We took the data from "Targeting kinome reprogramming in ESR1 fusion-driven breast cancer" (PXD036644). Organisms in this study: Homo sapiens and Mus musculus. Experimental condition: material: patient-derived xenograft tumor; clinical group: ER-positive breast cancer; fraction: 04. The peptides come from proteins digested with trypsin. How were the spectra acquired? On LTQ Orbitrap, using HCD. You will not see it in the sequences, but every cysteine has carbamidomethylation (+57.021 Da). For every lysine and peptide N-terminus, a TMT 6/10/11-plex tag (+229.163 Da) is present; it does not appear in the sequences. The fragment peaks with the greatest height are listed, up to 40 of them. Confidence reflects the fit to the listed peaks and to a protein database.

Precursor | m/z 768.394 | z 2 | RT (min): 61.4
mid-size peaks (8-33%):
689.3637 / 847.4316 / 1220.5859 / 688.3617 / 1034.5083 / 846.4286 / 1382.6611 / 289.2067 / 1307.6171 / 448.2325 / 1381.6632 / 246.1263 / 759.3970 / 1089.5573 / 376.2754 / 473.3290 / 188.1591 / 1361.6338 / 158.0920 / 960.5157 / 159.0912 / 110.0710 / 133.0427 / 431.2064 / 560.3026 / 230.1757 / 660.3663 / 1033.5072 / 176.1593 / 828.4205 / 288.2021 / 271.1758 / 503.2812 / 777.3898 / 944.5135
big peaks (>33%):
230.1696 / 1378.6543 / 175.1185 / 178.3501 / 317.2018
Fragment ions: 133.0427 is imm(C(cam)) | 158.0920 is y1-NH3 | 159.0912 is imm(W) | 175.1185 is y1 | 230.1696 is whole tag | 271.1758 is y2-NH3 | 288.2021 is y2 | 289.2067 is a1 | 317.2018 is b1 | 431.2064 is y3-NH3 | 448.2325 is y3 | 503.2812 is b2 | 560.3026 is b3 | 660.3663 is a4 | 688.3617 is b4 | 759.3970 is b5 | 777.3898 is y6 | 828.4205 is b6-H2O | 846.4286 is b6 | 1033.5072 is y9
Possible sequences: {"SWGQASLECLR": "secure, 99%"}
Monoisotopic mass: 1534.7765 Da | Matched intensity: 50% | Bonds covered: 9 of 10 | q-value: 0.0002 | Source protein: Macrophage mannose receptor 1 (Mrc1, Q61830) | Position in protein: 1254-1264 | Species: Mus musculus | Observed mass: 1534.773 Da